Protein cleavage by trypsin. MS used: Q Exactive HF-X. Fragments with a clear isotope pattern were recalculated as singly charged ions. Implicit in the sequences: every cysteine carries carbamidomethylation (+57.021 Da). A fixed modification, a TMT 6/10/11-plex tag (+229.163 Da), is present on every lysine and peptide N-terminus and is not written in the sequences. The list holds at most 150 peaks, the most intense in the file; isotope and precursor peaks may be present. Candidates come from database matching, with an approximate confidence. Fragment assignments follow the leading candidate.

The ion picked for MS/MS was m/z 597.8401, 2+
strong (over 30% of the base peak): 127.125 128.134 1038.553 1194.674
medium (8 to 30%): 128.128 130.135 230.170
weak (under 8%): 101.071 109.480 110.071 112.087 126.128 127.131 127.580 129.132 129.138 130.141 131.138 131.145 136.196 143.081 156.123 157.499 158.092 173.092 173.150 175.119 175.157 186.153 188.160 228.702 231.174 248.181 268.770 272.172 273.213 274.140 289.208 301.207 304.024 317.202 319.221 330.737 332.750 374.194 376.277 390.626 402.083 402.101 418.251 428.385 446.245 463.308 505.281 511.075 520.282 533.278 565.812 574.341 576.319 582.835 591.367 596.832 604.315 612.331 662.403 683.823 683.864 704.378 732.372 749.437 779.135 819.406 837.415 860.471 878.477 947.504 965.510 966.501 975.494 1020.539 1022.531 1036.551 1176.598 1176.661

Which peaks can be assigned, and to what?
immonium Q = 101.071 | reporter ion = 126.128 | reporter ion = 127.125 | reporter ion = 127.131 | reporter ion = 128.128 | reporter ion = 128.134 | reporter ion = 129.132 | reporter ion = 129.138 | reporter ion = 130.135 | reporter ion = 130.141 | reporter ion = 131.138 | reporter ion = 131.145 | tag ion = 230.170 | tag ion isotope = 231.174 | a1 = 289.208 | b1 = 317.202 | y1 = 376.277 | a2 = 418.251 | b2 = 446.245 | y2 = 463.308 | a3 = 505.281 | b3 = 533.278 | y3-NH3 = 574.341 | a4 = 576.319 | y3 = 591.367 | b4 = 604.315 | y4 = 662.403 | a5 = 704.378 | b5 = 732.372 | y5 = 749.437 | b6 = 819.406 | y6-H2O = 860.471 | y6 = 878.477 | prec = 1194.674

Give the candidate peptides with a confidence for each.
SESAQSK
How sure: 0.99
Competing matches: none found

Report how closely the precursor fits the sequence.
The calculated m/z is 597.8402, so the error is -0.1 ppm.

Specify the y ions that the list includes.
y1, y2, y3, y4, y5 and y6.